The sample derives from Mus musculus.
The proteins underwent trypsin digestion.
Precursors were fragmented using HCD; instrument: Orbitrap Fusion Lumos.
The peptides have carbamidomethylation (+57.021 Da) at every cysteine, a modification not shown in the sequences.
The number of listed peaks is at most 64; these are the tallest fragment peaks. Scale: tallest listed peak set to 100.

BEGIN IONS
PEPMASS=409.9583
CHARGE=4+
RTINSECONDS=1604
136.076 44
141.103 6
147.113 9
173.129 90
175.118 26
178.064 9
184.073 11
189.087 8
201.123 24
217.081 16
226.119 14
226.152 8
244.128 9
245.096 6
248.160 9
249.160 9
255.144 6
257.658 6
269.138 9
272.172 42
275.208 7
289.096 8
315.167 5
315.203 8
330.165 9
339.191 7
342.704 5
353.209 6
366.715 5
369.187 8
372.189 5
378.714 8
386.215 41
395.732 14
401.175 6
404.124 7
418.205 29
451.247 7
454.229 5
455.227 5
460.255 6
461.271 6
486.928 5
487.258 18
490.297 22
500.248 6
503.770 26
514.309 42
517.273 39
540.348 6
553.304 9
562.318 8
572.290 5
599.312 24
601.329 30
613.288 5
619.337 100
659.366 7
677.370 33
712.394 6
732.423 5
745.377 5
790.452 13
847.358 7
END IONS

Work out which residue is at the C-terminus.
Arginine, i.e. R.

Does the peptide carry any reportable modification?
None.

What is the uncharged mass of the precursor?
Computed: 1635.804 Da. Method: (m/z − 1.00728) × 4.

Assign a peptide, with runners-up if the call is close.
{"CQDKVSELYKNPR": "99%"}

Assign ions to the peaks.
175.118 (y1), 272.172 (y2), 386.215 (y3), 514.309 (y4), 257.658 (y4++), 677.370 (y5), 339.191 (y5++), 790.452 (y6), 395.732 (y6++), 460.255 (y7++), 503.770 (y8++), 553.304 (y9++), 289.096 (b2), 404.124 (b3), 847.358 (b7), 255.144 (y2-NH3), 369.187 (y3-NH3), 451.247 (y7-H2O++), 315.203 (KVS internal), 330.165 (SEL internal), 372.189 (QDK internal), 136.076 (imm. Y)

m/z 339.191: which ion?
Peak m/z 339.191 -> y5++: the last 5 residues (YKNPR), charge 2+.

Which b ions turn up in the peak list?
b2, b3 and b7.

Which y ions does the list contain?
y1, y2, y3, y4, y5, y6, y7, y8 and y9.